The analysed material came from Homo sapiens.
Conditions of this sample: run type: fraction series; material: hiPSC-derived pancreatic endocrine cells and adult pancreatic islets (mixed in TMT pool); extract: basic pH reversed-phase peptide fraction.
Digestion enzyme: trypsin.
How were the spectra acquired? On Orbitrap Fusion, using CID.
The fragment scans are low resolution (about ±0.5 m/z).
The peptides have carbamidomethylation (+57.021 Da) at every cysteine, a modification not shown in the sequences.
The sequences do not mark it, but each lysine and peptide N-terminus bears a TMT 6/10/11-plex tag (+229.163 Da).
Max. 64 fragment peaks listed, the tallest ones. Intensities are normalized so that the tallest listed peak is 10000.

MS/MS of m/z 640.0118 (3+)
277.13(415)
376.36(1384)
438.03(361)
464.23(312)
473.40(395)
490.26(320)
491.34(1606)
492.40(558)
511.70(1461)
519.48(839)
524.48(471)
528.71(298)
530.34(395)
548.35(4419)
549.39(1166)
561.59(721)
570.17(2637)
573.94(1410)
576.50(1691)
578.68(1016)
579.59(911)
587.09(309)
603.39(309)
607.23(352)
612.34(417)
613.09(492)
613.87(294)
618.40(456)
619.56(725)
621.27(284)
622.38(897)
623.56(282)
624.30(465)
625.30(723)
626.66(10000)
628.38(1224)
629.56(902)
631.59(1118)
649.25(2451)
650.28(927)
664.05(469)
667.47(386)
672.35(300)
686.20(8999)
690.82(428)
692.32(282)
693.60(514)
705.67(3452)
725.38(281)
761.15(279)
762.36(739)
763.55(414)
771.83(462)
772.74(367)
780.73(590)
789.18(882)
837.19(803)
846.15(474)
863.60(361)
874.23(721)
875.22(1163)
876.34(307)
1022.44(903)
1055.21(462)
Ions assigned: 376.36: y1, 473.40: y2-H2O, 491.34: y2, 492.40: y2 13C, 519.48: b7-H2O++, 548.35: y3, 549.39: y3 13C, 578.68: b8++, 613.09: y9++, 626.66: b9-H2O++, 649.25: y4, 650.28: y4 13C, 686.20: b10++, 705.67: b11-H2O++, 762.36: y5, 763.55: y5 13C, 863.60: y6
Proposed peptide: EYDGFTITITGDK (0.99)
Modifications: only the fixed ones
Monoisotopic mass: 1917.0137 Da
Error: -0.1 ppm
Explained intensity: 56%
Bonds covered: 7 of 12
Observed mass: 1917.014 Da
Order not shown by the fragments: E1-G4, F5-I7